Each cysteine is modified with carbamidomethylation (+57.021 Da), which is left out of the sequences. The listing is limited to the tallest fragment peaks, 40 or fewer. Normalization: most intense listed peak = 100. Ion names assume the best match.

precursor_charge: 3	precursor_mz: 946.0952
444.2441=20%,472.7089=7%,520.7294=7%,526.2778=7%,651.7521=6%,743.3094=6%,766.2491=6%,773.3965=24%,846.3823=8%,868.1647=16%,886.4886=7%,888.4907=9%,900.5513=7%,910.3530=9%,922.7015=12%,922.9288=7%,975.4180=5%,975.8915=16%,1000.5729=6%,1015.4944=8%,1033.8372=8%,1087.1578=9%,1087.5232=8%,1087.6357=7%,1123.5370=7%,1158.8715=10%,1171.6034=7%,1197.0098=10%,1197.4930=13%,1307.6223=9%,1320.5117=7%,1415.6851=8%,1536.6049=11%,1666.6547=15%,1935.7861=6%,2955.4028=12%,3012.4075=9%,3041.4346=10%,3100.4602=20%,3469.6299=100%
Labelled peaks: y4 444.2441; y7 773.3965; y8 886.4886; y11 1171.6034; y13 1415.6851; b8 846.3823; b9 975.4180; b12 1320.5117; b14 1536.6049; b18(2+) 975.8915; b22(2+) 1197.0098; y17-NH3(2+) 922.9288; b12-H2O(2+) 651.7521; b17-H2O(2+) 910.3530
Candidate peptides:
* KDPSTGEMEEESTDEN[Deamidated]GLLSLEPAEK, 0.85
Modifications: deamidation on N16
Matched intensity: 30%
Neutral mass: 2835.264 Da
Order taken from the database: K1-M8, E10-S12, N16-L18, S20-E22, P23-K26

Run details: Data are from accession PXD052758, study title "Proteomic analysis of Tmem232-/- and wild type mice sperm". Sample from Mus musculus. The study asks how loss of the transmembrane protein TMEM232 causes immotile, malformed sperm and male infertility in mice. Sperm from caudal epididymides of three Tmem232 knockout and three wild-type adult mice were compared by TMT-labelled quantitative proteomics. Recorded for this sample: material: sperm from caudal epididymis; time: 8 weeks old; multiplexed genotypes: Tmem232 knockout and wild type. Proteolysis was carried out with trypsin. Data were collected on timsTOF Pro. The peak lists were processed by MaxQuant, which moves fragments of known charge to their 1+ m/z.